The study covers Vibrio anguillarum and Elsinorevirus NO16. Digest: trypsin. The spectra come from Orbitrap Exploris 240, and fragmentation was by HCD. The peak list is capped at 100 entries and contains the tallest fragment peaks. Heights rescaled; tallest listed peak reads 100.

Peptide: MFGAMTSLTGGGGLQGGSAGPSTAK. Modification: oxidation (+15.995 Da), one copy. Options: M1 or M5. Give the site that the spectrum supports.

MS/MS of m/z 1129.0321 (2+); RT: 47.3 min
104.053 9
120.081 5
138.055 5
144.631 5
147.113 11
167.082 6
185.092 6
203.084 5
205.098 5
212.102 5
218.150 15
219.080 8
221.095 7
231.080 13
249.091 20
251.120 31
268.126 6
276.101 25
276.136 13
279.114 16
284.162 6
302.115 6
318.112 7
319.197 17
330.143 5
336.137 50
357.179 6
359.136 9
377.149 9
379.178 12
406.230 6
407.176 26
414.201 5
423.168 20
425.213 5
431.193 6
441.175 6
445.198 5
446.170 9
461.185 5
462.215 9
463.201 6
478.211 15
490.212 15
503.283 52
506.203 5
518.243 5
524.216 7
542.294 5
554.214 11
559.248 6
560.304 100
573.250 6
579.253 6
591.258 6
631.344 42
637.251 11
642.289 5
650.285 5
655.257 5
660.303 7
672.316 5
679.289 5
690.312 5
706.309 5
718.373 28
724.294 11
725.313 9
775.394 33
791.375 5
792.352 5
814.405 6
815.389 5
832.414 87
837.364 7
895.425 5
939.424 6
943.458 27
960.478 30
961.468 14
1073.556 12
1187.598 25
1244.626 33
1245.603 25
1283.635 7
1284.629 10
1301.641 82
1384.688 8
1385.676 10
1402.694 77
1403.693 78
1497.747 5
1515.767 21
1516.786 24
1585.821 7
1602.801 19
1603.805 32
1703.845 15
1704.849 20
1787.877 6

The site turns out to be M5: MFGAM(ox)TSLTGGGGLQGGSAGPSTAK. Compatible with b2 at 279.114, b3 at 336.137 and b4 at 407.176: M5. Not compatible: M1.

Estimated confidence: 99%
Ions assigned: 560.30 is y6; 832.41 is y10; 1301.64 is y16; 1403.69 is y17+i; 1402.69 is y17; 503.28 is y5; 336.14 is b3; 631.34 is y7; 1244.63 is y15; 775.39 is y9; 1603.81 is y19+i; 251.12 is a2; 960.48 is y11; 718.37 is y8; 943.46 is y11-NH3; 407.18 is b4; 1187.60 is y14; 276.10 is int GAM(ox); 1515.77 is y18; 423.17 is int FGAM(ox); 1704.85 is y20+i; 249.09 is int M(ox)T; 1602.80 is y19; 319.20 is y3; 279.11 is b2; 490.21 is b5-CH4SO; 218.15 is y2; 1703.85 is y20; 961.47 is y22²⁺; 276.14 is int FGA; 231.08 is int M(ox)T-H2O; 1073.56 is y12; 379.18 is a4; 147.11 is y1; 637.25 is b6-H2O; 554.21 is b5; 1385.68 is y17-NH3; 1284.63 is y16-NH3; 377.15 is int GAM(ox)T; 104.05 is M immonium; 219.08 is int AM(ox); 1384.69 is y17-H2O; 837.36 is b8-H2O; 221.10 is int M(ox)T-CO; 1283.64 is y16-H2O; 406.23 is y4; 814.41 is y10-H2O; 167.08 is int PS-H2O; 185.09 is int PS; 357.18 is int PSTA; 591.26 is b6-CH4SO; 1497.75 is y18-H2O; 330.14 is int QGGS; 791.38 is b8-CH4SO; 205.10 is int FG; 815.39 is y10-NH3; 120.08 is F immonium; 542.29 is y6-H2O; 655.26 is b6